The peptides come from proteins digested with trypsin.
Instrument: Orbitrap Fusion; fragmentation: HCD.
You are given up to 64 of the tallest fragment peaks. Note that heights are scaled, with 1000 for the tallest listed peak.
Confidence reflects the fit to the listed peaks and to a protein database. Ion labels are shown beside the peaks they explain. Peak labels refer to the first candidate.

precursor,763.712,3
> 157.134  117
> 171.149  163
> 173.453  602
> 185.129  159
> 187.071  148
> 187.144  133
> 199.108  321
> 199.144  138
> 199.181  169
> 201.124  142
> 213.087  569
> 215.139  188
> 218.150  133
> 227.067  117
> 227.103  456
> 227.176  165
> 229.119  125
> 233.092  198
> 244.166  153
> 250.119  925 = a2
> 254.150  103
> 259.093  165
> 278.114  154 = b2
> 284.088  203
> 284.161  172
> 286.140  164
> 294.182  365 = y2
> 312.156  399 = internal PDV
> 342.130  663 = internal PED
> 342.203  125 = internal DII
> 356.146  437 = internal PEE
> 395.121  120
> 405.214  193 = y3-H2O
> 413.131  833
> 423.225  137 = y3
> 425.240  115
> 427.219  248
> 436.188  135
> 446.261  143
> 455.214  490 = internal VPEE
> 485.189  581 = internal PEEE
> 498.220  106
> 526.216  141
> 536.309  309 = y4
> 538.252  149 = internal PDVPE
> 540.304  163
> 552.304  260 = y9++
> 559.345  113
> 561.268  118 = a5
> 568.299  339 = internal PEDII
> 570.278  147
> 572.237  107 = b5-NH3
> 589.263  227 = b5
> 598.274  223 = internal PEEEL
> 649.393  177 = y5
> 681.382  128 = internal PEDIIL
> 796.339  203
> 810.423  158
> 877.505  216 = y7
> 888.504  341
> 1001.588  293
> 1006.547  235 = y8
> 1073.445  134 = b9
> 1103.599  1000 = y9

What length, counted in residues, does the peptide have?
Residue count: 19.

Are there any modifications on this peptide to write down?
Modifications to report: none.

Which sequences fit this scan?
NYPDVPEEELPEDIILEFK (near certain)

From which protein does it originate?
Polyribonucleotide nucleotidyltransferase (pnp, Q8RIA1), residues 289 to 307.

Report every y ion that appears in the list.
y2, y3, y4, y5, y7, y8 and y9.

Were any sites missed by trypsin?
No, none.